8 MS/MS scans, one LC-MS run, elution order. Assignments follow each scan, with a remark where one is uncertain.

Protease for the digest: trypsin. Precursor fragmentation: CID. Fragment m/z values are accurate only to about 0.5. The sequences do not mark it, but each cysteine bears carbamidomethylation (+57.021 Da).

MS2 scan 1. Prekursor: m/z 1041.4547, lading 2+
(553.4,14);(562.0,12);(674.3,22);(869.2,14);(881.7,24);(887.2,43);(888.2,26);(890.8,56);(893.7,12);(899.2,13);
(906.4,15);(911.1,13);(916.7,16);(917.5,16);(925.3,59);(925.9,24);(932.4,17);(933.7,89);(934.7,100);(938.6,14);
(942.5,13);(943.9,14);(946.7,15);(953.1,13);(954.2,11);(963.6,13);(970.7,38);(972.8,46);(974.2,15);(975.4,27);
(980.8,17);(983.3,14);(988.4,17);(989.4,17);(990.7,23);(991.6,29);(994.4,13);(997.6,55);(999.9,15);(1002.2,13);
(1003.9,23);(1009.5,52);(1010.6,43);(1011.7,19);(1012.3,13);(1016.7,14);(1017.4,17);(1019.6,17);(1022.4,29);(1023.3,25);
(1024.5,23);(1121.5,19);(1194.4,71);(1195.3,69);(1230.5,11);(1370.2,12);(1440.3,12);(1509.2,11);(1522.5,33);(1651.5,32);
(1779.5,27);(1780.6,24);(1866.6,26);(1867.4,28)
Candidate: AAQSPQ(+0.98)QHSSGDPTEEESPV - 0.30; else AAQSPQQ(+0.98)HSSGDPTEEESPV - 0.30; else AAQSPQQHSSGDPTEEESPV isolated at M+1 - 0.15; else AAQ(+0.98)SPQQHSSGDPTEEESPV - 0.10; else something unlisted - 0.15
Peak identities, assuming the first:
(553.4,14) <n/a>;(562.0,12) <n/a>;(674.3,22) <n/a>;(869.2,14) <y8-H2O>;(881.7,24) <n/a>;(887.2,43) <y8>;(888.2,26) <y8 isotope>;(890.8,56) <b17++>;(893.7,12) <n/a>;(899.2,13) <n/a>;
(906.4,15) <y17++>;(911.1,13) <n/a>;(916.7,16) <n/a>;(917.5,16) <n/a>;(925.3,59) <n/a>;(925.9,24) <n/a>;(932.4,17) <n/a>;(933.7,89) <n/a>;(934.7,100) <b18++>;(938.6,14) <n/a>;
(942.5,13) <n/a>;(943.9,14) <n/a>;(946.7,15) <n/a>;(953.1,13) <n/a>;(954.2,11) <n/a>;(963.6,13) <n/a>;(970.7,38) <y18++>;(972.8,46) <n/a>;(974.2,15) <n/a>;(975.4,27) <n/a>;
(980.8,17) <n/a>;(983.3,14) <n/a>;(988.4,17) <n/a>;(989.4,17) <n/a>;(990.7,23) <n/a>;(991.6,29) <n/a>;(994.4,13) <n/a>;(997.6,55) <n/a>;(999.9,15) <n/a>;(1002.2,13) <y9>;
(1003.9,23) <n/a>;(1009.5,52) <n/a>;(1010.6,43) <n/a>;(1011.7,19) <n/a>;(1012.3,13) <n/a>;(1016.7,14) <n/a>;(1017.4,17) <n/a>;(1019.6,17) <n/a>;(1022.4,29) <n/a>;(1023.3,25) <n/a>;
(1024.5,23) <n/a>;(1121.5,19) <n/a>;(1194.4,71) <n/a>;(1195.3,69) <n/a>;(1230.5,11) <n/a>;(1370.2,12) <n/a>;(1440.3,12) <n/a>;(1509.2,11) <n/a>;(1522.5,33) <b15>;(1651.5,32) <b16>;
(1779.5,27) <n/a>;(1780.6,24) <b17>;(1866.6,26) <n/a>;(1867.4,28) <n/a>

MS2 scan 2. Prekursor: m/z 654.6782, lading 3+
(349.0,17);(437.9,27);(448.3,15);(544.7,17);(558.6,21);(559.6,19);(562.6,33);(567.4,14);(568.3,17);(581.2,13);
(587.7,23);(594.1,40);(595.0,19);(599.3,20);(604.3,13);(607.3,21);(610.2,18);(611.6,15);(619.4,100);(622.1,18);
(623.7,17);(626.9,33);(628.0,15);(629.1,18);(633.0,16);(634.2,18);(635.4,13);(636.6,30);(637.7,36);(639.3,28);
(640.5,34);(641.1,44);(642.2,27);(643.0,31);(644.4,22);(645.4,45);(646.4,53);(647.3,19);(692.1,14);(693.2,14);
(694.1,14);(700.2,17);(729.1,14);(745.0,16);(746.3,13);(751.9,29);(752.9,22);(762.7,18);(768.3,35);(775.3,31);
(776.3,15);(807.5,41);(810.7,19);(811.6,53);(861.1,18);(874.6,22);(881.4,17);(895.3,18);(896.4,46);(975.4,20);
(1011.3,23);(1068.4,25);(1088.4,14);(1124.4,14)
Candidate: FTQVTDSPVLVQAQVN(+0.98)SK - 0.45; else something unlisted - 0.55
Peak identities:
(349.0,17) <y3>;(437.9,27) <y8++>;(448.3,15) <y4>;(544.7,17) <b10++>;(558.6,21) <n/a>;(559.6,19) <n/a>;(562.6,33) <n/a>;(567.4,14) <n/a>;(568.3,17) <n/a>;(581.2,13) <n/a>;
(587.7,23) <n/a>;(594.1,40) <b11++>;(595.0,19) <n/a>;(599.3,20) <n/a>;(604.3,13) <n/a>;(607.3,21) <n/a>;(610.2,18) <n/a>;(611.6,15) <n/a>;(619.4,100) <n/a>;(622.1,18) <n/a>;
(623.7,17) <n/a>;(626.9,33) <n/a>;(628.0,15) <n/a>;(629.1,18) <n/a>;(633.0,16) <n/a>;(634.2,18) <n/a>;(635.4,13) <n/a>;(636.6,30) <n/a>;(637.7,36) <n/a>;(639.3,28) <n/a>;
(640.5,34) <n/a>;(641.1,44) <n/a>;(642.2,27) <n/a>;(643.0,31) <n/a>;(644.4,22) <n/a>;(645.4,45) <n/a>;(646.4,53) <n/a>;(647.3,19) <n/a>;(692.1,14) <n/a>;(693.2,14) <n/a>;
(694.1,14) <b13++>;(700.2,17) <n/a>;(729.1,14) <n/a>;(745.0,16) <n/a>;(746.3,13) <n/a>;(751.9,29) <n/a>;(752.9,22) <n/a>;(762.7,18) <n/a>;(768.3,35) <n/a>;(775.3,31) <y7>;
(776.3,15) <y7 isotope>;(807.5,41) <b15++>;(810.7,19) <n/a>;(811.6,53) <n/a>;(861.1,18) <n/a>;(874.6,22) <y8>;(881.4,17) <n/a>;(895.3,18) <n/a>;(896.4,46) <n/a>;(975.4,20) <b9>;
(1011.3,23) <n/a>;(1068.4,25) <n/a>;(1088.4,14) <b10>;(1124.4,14) <n/a>

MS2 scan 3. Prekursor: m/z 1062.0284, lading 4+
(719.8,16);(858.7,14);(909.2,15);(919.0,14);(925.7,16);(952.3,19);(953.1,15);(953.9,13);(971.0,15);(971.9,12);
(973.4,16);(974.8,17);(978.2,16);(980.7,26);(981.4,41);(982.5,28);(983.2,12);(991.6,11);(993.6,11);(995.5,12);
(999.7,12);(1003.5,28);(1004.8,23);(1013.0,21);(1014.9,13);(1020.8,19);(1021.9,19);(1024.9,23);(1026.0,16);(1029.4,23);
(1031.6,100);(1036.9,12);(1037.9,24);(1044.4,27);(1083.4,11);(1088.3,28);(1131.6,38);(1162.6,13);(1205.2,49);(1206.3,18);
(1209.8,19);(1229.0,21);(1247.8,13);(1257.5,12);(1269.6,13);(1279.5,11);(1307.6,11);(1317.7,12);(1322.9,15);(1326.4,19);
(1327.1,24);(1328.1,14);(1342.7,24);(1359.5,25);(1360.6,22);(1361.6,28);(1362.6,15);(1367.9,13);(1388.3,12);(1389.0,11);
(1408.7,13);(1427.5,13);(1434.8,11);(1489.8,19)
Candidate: MFIIDKVDGDVCSLNEFSITGSTYAPEGEVLKN(+0.98)DKPVR - 0.70; else something unlisted - 0.30
Peak identities:
(719.8,16) <n/a>;(858.7,14) <n/a>;(909.2,15) <n/a>;(919.0,14) <b16++>;(925.7,16) <n/a>;(952.3,19) <n/a>;(953.1,15) <n/a>;(953.9,13) <n/a>;(971.0,15) <n/a>;(971.9,12) <n/a>;
(973.4,16) <n/a>;(974.8,17) <n/a>;(978.2,16) <n/a>;(980.7,26) <n/a>;(981.4,41) <y18++>;(982.5,28) <n/a>;(983.2,12) <n/a>;(991.6,11) <n/a>;(993.6,11) <n/a>;(995.5,12) <n/a>;
(999.7,12) <n/a>;(1003.5,28) <n/a>;(1004.8,23) <n/a>;(1013.0,21) <n/a>;(1014.9,13) <n/a>;(1020.8,19) <n/a>;(1021.9,19) <n/a>;(1024.9,23) <n/a>;(1026.0,16) <n/a>;(1029.4,23) <n/a>;
(1031.6,100) <y19++>;(1036.9,12) <n/a>;(1037.9,24) <n/a>;(1044.4,27) <n/a>;(1083.4,11) <n/a>;(1088.3,28) <y20++>;(1131.6,38) <y21++>;(1162.6,13) <n/a>;(1205.2,49) <y22++>;(1206.3,18) <n/a>;
(1209.8,19) <n/a>;(1229.0,21) <n/a>;(1247.8,13) <n/a>;(1257.5,12) <n/a>;(1269.6,13) <y23++>;(1279.5,11) <n/a>;(1307.6,11) <n/a>;(1317.7,12) <n/a>;(1322.9,15) <n/a>;(1326.4,19) <n/a>;
(1327.1,24) <n/a>;(1328.1,14) <n/a>;(1342.7,24) <n/a>;(1359.5,25) <n/a>;(1360.6,22) <n/a>;(1361.6,28) <n/a>;(1362.6,15) <n/a>;(1367.9,13) <n/a>;(1388.3,12) <n/a>;(1389.0,11) <n/a>;
(1408.7,13) <n/a>;(1427.5,13) <n/a>;(1434.8,11) <n/a>;(1489.8,19) <n/a>

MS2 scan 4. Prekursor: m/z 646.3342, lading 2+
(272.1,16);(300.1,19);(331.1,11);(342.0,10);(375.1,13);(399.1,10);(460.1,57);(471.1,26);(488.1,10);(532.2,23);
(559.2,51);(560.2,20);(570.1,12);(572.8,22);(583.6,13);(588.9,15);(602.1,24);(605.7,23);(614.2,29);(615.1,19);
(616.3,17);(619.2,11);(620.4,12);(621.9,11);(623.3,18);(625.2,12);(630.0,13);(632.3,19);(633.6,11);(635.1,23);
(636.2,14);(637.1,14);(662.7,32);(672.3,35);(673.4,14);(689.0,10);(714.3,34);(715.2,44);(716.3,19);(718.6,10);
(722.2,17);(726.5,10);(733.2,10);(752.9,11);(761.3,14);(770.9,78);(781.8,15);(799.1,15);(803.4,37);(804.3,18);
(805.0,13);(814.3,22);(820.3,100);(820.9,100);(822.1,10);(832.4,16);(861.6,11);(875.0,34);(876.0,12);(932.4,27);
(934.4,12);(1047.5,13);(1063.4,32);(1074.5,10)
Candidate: EVMQ(+0.98)MLVELAK - 0.98
Calculated mass: 1290.6563 Da
Explained intensity: 35%
Cleavages seen: 8 of 10
Peak identities:
(272.1,16) <n/a>;(300.1,19) <n/a>;(331.1,11) <y3>;(342.0,10) <b3-H2O>;(375.1,13) <n/a>;(399.1,10) <n/a>;(460.1,57) <y4>;(471.1,26) <b4-H2O>;(488.1,10) <n/a>;(532.2,23) <y9++>;
(559.2,51) <y5>;(560.2,20) <y5 isotope>;(570.1,12) <n/a>;(572.8,22) <n/a>;(583.6,13) <n/a>;(588.9,15) <n/a>;(602.1,24) <b5-H2O>;(605.7,23) <n/a>;(614.2,29) <n/a>;(615.1,19) <n/a>;
(616.3,17) <n/a>;(619.2,11) <n/a>;(620.4,12) <n/a>;(621.9,11) <n/a>;(623.3,18) <n/a>;(625.2,12) <n/a>;(630.0,13) <n/a>;(632.3,19) <n/a>;(633.6,11) <n/a>;(635.1,23) <n/a>;
(636.2,14) <n/a>;(637.1,14) <n/a>;(662.7,32) <n/a>;(672.3,35) <y6>;(673.4,14) <y6 isotope>;(689.0,10) <n/a>;(714.3,34) <n/a>;(715.2,44) <b6-H2O>;(716.3,19) <b6-H2O isotope>;(718.6,10) <n/a>;
(722.2,17) <n/a>;(726.5,10) <n/a>;(733.2,10) <b6>;(752.9,11) <n/a>;(761.3,14) <n/a>;(770.9,78) <n/a>;(781.8,15) <n/a>;(799.1,15) <n/a>;(803.4,37) <y7>;(804.3,18) <y7 isotope>;
(805.0,13) <n/a>;(814.3,22) <b7-H2O>;(820.3,100) <n/a>;(820.9,100) <n/a>;(822.1,10) <n/a>;(832.4,16) <b7>;(861.6,11) <n/a>;(875.0,34) <n/a>;(876.0,12) <n/a>;(932.4,27) <y8>;
(934.4,12) <n/a>;(1047.5,13) <n/a>;(1063.4,32) <y9>;(1074.5,10) <b9>

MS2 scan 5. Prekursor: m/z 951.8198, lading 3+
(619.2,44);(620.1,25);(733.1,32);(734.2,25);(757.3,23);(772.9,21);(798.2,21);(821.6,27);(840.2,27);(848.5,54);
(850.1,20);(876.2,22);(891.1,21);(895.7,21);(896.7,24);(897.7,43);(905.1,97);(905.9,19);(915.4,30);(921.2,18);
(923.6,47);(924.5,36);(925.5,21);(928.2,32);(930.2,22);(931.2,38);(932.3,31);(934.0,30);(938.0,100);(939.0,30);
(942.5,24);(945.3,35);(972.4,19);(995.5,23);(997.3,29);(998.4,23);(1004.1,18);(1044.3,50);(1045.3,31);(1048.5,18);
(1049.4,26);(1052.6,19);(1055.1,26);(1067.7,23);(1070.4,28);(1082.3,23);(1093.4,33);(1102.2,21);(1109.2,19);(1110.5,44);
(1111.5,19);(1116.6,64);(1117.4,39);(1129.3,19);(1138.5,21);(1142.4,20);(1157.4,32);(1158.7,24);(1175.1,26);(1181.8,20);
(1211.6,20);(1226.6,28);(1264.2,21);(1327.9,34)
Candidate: NIQVDEANLLTWQGLIVPDNPPYN(+0.98)K isolated at M+1 - 0.80; else NIQVDEANLLTWQGLIVPDNPPYDK isolated at M+1 - 0.10
Peak identities, assuming the first:
(619.2,44) <y5>;(620.1,25) <n/a>;(733.1,32) <y6>;(734.2,25) <n/a>;(757.3,23) <n/a>;(772.9,21) <n/a>;(798.2,21) <n/a>;(821.6,27) <y14++>;(840.2,27) <n/a>;(848.5,54) <b15++ or y7>;
(850.1,20) <n/a>;(876.2,22) <n/a>;(891.1,21) <n/a>;(895.7,21) <n/a>;(896.7,24) <n/a>;(897.7,43) <n/a>;(905.1,97) <b16++>;(905.9,19) <n/a>;(915.4,30) <n/a>;(921.2,18) <n/a>;
(923.6,47) <n/a>;(924.5,36) <n/a>;(925.5,21) <n/a>;(928.2,32) <y16++>;(930.2,22) <n/a>;(931.2,38) <n/a>;(932.3,31) <n/a>;(934.0,30) <n/a>;(938.0,100) <n/a>;(939.0,30) <n/a>;
(942.5,24) <n/a>;(945.3,35) <y8>;(972.4,19) <n/a>;(995.5,23) <n/a>;(997.3,29) <b9>;(998.4,23) <b9 isotope>;(1004.1,18) <n/a>;(1044.3,50) <y9>;(1045.3,31) <y9 isotope>;(1048.5,18) <n/a>;
(1049.4,26) <n/a>;(1052.6,19) <n/a>;(1055.1,26) <n/a>;(1067.7,23) <n/a>;(1070.4,28) <n/a>;(1082.3,23) <n/a>;(1093.4,33) <n/a>;(1102.2,21) <n/a>;(1109.2,19) <n/a>;(1110.5,44) <b10>;
(1111.5,19) <b10 isotope>;(1116.6,64) <n/a>;(1117.4,39) <n/a>;(1129.3,19) <n/a>;(1138.5,21) <n/a>;(1142.4,20) <y20++>;(1157.4,32) <y10>;(1158.7,24) <n/a>;(1175.1,26) <n/a>;(1181.8,20) <n/a>;
(1211.6,20) <b11>;(1226.6,28) <n/a>;(1264.2,21) <n/a>;(1327.9,34) <n/a>

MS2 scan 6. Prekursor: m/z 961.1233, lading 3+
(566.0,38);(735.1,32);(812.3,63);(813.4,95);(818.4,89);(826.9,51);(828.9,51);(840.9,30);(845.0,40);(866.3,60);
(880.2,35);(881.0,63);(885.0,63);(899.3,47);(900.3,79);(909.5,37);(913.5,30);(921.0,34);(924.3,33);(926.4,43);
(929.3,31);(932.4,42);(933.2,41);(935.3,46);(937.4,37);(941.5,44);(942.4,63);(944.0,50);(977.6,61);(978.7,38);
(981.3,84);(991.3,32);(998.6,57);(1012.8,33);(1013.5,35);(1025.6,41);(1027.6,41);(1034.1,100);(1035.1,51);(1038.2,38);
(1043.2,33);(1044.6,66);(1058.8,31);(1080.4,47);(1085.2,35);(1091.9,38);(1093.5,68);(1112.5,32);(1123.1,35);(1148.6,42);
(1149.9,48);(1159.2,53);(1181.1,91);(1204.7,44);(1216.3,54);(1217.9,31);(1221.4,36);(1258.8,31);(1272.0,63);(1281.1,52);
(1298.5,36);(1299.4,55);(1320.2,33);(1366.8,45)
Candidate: LQELESLIAN(+0.98)LGTGDDMVTDQAFEDR - 0.45; else LQELESLIANLGTGDDMVTDQAFEDR isolated at M+1 - 0.35; else LQ(+0.98)ELESLIANLGTGDDMVTDQAFEDR - 0.05; else something unlisted - 0.15
Peak identities, assuming the first:
(566.0,38) <n/a>;(735.1,32) <n/a>;(812.3,63) <n/a>;(813.4,95) <b7>;(818.4,89) <n/a>;(826.9,51) <n/a>;(828.9,51) <y15++>;(840.9,30) <n/a>;(845.0,40) <n/a>;(866.3,60) <n/a>;
(880.2,35) <n/a>;(881.0,63) <n/a>;(885.0,63) <n/a>;(899.3,47) <n/a>;(900.3,79) <n/a>;(909.5,37) <n/a>;(913.5,30) <n/a>;(921.0,34) <n/a>;(924.3,33) <n/a>;(926.4,43) <b8>;
(929.3,31) <n/a>;(932.4,42) <n/a>;(933.2,41) <n/a>;(935.3,46) <n/a>;(937.4,37) <n/a>;(941.5,44) <n/a>;(942.4,63) <n/a>;(944.0,50) <n/a>;(977.6,61) <n/a>;(978.7,38) <n/a>;
(981.3,84) <y8>;(991.3,32) <n/a>;(998.6,57) <n/a>;(1012.8,33) <n/a>;(1013.5,35) <n/a>;(1025.6,41) <n/a>;(1027.6,41) <n/a>;(1034.1,100) <n/a>;(1035.1,51) <n/a>;(1038.2,38) <n/a>;
(1043.2,33) <n/a>;(1044.6,66) <n/a>;(1058.8,31) <n/a>;(1080.4,47) <y9>;(1085.2,35) <n/a>;(1091.9,38) <y20++>;(1093.5,68) <n/a>;(1112.5,32) <b10>;(1123.1,35) <b21++>;(1148.6,42) <n/a>;
(1149.9,48) <n/a>;(1159.2,53) <n/a>;(1181.1,91) <n/a>;(1204.7,44) <n/a>;(1216.3,54) <n/a>;(1217.9,31) <n/a>;(1221.4,36) <n/a>;(1258.8,31) <n/a>;(1272.0,63) <n/a>;(1281.1,52) <n/a>;
(1298.5,36) <n/a>;(1299.4,55) <n/a>;(1320.2,33) <n/a>;(1366.8,45) <n/a>

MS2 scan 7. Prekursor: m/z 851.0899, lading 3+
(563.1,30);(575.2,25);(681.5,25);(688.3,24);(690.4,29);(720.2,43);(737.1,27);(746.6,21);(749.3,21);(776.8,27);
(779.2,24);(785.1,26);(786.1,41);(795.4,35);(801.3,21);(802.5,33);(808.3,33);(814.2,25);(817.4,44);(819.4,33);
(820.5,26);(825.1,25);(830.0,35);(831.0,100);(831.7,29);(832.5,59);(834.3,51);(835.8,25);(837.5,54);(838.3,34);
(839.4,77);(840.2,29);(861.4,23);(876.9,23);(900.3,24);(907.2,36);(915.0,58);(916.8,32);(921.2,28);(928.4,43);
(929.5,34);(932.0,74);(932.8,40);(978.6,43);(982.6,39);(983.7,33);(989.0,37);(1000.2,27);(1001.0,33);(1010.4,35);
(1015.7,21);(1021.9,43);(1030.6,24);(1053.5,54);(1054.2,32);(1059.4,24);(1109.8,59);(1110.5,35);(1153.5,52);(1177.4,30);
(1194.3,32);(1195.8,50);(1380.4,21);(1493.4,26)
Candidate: AMSQDGASQFQEVILQ(+0.98)ELELSVK - 0.70; else AMSQ(+0.98)DGASQFQEVILQELELSVK - 0.05; else AMSQDGASQFQ(+0.98)EVILQELELSVK - 0.05; else something unlisted - 0.20
Peak identities, assuming the first:
(563.1,30) <n/a>;(575.2,25) <y5>;(681.5,25) <b13-H2O++>;(688.3,24) <y6>;(690.4,29) <b13++>;(720.2,43) <n/a>;(737.1,27) <n/a>;(746.6,21) <n/a>;(749.3,21) <n/a>;(776.8,27) <n/a>;
(779.2,24) <n/a>;(785.1,26) <n/a>;(786.1,41) <n/a>;(795.4,35) <n/a>;(801.3,21) <n/a>;(802.5,33) <n/a>;(808.3,33) <n/a>;(814.2,25) <n/a>;(817.4,44) <y7>;(819.4,33) <n/a>;
(820.5,26) <n/a>;(825.1,25) <n/a>;(830.0,35) <n/a>;(831.0,100) <n/a>;(831.7,29) <n/a>;(832.5,59) <n/a>;(834.3,51) <n/a>;(835.8,25) <n/a>;(837.5,54) <n/a>;(838.3,34) <n/a>;
(839.4,77) <n/a>;(840.2,29) <n/a>;(861.4,23) <n/a>;(876.9,23) <n/a>;(900.3,24) <n/a>;(907.2,36) <n/a>;(915.0,58) <n/a>;(916.8,32) <n/a>;(921.2,28) <n/a>;(928.4,43) <n/a>;
(929.5,34) <n/a>;(932.0,74) <n/a>;(932.8,40) <n/a>;(978.6,43) <n/a>;(982.6,39) <n/a>;(983.7,33) <n/a>;(989.0,37) <b18++>;(1000.2,27) <n/a>;(1001.0,33) <n/a>;(1010.4,35) <y18++>;
(1015.7,21) <n/a>;(1021.9,43) <n/a>;(1030.6,24) <n/a>;(1053.5,54) <b19++>;(1054.2,32) <n/a>;(1059.4,24) <y9 or y19-NH3++>;(1109.8,59) <n/a>;(1110.5,35) <b20++>;(1153.5,52) <b21++>;(1177.4,30) <n/a>;
(1194.3,32) <b22-H2O++>;(1195.8,50) <n/a>;(1380.4,21) <n/a>;(1493.4,26) <n/a>

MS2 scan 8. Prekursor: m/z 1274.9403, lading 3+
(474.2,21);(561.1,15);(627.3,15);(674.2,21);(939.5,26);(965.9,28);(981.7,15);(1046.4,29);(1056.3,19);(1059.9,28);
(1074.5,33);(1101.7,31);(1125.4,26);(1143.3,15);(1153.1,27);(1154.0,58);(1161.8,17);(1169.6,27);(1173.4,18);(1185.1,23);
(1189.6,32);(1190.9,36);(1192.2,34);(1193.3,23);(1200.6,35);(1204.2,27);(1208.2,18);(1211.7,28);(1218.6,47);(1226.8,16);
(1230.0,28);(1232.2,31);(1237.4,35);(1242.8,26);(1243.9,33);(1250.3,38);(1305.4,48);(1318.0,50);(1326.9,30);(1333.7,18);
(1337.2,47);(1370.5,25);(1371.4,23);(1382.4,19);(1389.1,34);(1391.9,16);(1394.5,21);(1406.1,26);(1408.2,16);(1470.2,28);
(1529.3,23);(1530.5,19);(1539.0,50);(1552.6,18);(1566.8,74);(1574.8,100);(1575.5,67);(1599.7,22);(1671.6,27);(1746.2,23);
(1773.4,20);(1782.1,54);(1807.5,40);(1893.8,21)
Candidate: SLSVSSLPGLEDWEDEFDPENAVLFEVAWEVANK isolated at M+1 - 0.55; else something unlisted - 0.45
Peak identities:
(474.2,21) <b5>;(561.1,15) <n/a>;(627.3,15) <n/a>;(674.2,21) <b7>;(939.5,26) <n/a>;(965.9,28) <y17++>;(981.7,15) <n/a>;(1046.4,29) <n/a>;(1056.3,19) <n/a>;(1059.9,28) <n/a>;
(1074.5,33) <n/a>;(1101.7,31) <n/a>;(1125.4,26) <n/a>;(1143.3,15) <n/a>;(1153.1,27) <n/a>;(1154.0,58) <n/a>;(1161.8,17) <y20++>;(1169.6,27) <n/a>;(1173.4,18) <n/a>;(1185.1,23) <n/a>;
(1189.6,32) <n/a>;(1190.9,36) <n/a>;(1192.2,34) <n/a>;(1193.3,23) <n/a>;(1200.6,35) <b22-H2O++>;(1204.2,27) <n/a>;(1208.2,18) <n/a>;(1211.7,28) <n/a>;(1218.6,47) <n/a>;(1226.8,16) <n/a>;
(1230.0,28) <n/a>;(1232.2,31) <n/a>;(1237.4,35) <n/a>;(1242.8,26) <n/a>;(1243.9,33) <n/a>;(1250.3,38) <b23-H2O++>;(1305.4,48) <y11>;(1318.0,50) <n/a>;(1326.9,30) <n/a>;(1333.7,18) <n/a>;
(1337.2,47) <n/a>;(1370.5,25) <n/a>;(1371.4,23) <n/a>;(1382.4,19) <n/a>;(1389.1,34) <b25++>;(1391.9,16) <n/a>;(1394.5,21) <n/a>;(1406.1,26) <n/a>;(1408.2,16) <n/a>;(1470.2,28) <n/a>;
(1529.3,23) <n/a>;(1530.5,19) <n/a>;(1539.0,50) <b28++>;(1552.6,18) <n/a>;(1566.8,74) <n/a>;(1574.8,100) <y27++>;(1575.5,67) <n/a>;(1599.7,22) <n/a>;(1671.6,27) <n/a>;(1746.2,23) <b31++>;
(1773.4,20) <n/a>;(1782.1,54) <n/a>;(1807.5,40) <n/a>;(1893.8,21) <n/a>